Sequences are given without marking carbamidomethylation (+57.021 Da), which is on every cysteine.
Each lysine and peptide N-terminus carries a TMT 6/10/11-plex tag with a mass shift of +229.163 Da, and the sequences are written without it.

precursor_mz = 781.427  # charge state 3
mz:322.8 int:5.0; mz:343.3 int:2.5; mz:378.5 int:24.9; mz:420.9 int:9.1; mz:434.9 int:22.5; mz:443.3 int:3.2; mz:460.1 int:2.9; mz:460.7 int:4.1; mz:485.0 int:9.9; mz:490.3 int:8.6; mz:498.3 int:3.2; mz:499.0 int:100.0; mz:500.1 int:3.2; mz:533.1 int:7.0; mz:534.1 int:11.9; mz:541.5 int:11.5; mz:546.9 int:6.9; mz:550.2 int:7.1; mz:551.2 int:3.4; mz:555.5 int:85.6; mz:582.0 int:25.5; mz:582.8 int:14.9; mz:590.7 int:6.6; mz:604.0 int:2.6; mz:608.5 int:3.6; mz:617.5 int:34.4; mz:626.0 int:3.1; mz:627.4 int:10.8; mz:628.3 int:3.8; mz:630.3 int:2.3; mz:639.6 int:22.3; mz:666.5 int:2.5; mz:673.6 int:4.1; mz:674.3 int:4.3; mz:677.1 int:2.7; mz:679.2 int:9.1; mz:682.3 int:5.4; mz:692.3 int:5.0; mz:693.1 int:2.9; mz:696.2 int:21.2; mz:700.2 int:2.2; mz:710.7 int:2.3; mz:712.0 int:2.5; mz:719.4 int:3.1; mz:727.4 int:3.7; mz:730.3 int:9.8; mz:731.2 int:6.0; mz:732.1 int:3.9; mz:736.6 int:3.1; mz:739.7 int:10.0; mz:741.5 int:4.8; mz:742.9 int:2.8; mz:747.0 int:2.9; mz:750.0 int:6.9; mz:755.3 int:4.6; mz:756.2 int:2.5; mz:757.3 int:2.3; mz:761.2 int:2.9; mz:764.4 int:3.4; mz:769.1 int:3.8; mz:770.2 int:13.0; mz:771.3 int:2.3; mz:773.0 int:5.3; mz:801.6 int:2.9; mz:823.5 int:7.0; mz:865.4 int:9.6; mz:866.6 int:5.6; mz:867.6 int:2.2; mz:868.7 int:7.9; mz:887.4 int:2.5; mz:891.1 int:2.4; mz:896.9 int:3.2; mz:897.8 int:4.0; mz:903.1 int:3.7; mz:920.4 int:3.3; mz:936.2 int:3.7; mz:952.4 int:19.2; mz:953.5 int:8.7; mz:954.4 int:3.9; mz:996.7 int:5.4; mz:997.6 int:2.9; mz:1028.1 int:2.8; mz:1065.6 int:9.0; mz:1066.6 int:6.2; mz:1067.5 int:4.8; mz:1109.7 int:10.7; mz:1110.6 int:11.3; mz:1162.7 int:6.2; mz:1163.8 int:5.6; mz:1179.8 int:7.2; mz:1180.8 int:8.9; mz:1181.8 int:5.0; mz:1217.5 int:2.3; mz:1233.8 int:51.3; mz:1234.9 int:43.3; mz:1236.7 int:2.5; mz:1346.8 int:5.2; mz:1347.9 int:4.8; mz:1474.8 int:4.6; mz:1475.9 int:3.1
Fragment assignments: b1 at 343.3; b4++ at 378.5; b5++ at 434.9; b2 at 490.3; b6++ at 499.0; y4 at 550.2; y4 isotope at 551.2; b7++ at 555.5; b8++ at 604.0; y10++ at 617.5; b3 at 627.4; b3 isotope at 628.3; b9++ at 639.6; y5 at 679.2; b10++ at 696.2; b11++ at 739.7; y6 at 865.4; y6 isotope at 866.6; y7 at 952.4; y7 isotope at 953.5; b6 at 996.7; b6 isotope at 997.6; y8 at 1065.6; y8 isotope at 1066.6; b7 at 1109.7; y10 at 1233.8; y10 isotope at 1234.9; y11 at 1346.8; y11 isotope at 1347.9; y12 at 1474.8; y12 isotope at 1475.9
Match: IFHQIQLPALSWENFNR, confident, 99%
Chemical formula: C107[13C]4H165N28[15N]O27; Calculated monoisotopic mass: 2341.2534 Da; Matched intensity: 61%; Bond coverage: 13 of 16; Protein: Sugar-phosphate:phosphate translocator (PAPYR_178, A0ABQ8UV30); Protein positions: 59-75; Protein's organism: Paratrimastix pyriformis; Neutral mass: 2341.259 Da

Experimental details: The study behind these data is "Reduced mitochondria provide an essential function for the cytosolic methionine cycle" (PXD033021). Derived from Paratrimastix pyriformis. Sample conditions: material: cells; tmt channels: differential centrifugation subcellular fractions (LOPIT). The peptides result from digestion with trypsin. Instrument used: Orbitrap Fusion. Fragmentation used: CID. The fragment scans are low resolution (about ±0.5 m/z).